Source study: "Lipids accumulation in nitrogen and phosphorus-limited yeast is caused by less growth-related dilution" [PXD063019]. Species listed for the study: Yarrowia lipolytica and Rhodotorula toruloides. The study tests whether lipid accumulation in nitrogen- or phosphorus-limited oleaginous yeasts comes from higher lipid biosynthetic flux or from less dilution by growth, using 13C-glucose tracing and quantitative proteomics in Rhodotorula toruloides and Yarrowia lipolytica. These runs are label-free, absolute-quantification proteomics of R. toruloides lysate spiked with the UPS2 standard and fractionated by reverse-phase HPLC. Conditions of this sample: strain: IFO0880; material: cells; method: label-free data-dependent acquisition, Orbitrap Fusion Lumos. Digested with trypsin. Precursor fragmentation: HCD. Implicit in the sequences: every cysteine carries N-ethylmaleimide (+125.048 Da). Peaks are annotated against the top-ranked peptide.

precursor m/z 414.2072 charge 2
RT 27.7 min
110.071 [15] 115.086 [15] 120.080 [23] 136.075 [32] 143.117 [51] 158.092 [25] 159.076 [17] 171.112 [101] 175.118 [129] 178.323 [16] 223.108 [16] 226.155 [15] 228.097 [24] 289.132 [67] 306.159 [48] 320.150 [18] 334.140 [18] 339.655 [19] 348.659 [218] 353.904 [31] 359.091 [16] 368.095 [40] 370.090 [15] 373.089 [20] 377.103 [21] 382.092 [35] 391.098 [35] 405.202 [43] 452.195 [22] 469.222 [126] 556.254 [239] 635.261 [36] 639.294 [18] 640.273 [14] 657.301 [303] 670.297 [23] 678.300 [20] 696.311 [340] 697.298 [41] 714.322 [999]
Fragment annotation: 714.322 is y6, 696.311 is y6-H2O, 657.301 is y5, 556.254 is y4, 348.659 is y6-H2O 2+, 175.118 is y1, 469.222 is y3, 171.112 is b2, 289.132 is y2-NH3, 143.117 is a2, 306.159 is y2, 405.202 is prec-H2O 2+, 697.298 is y6-NH3, 136.075 is Y immonium, 158.092 is y1-NH3, 452.195 is y3-NH3, 320.150 is y5-H2O 2+, 639.294 is y5-H2O, 159.076 is internal GT, 640.273 is y5-NH3
ID: IGTSYMR
Confidence: confident, 99%
Other possibilities: none close
Modifications: none | Formula: C35H58N10O11S | Calculated monoisotopic mass: 826.4007 Da | Precursor error: -1.1 ppm | Bond coverage: 6 of 6 | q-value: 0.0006 | Order not shown by the fragments: none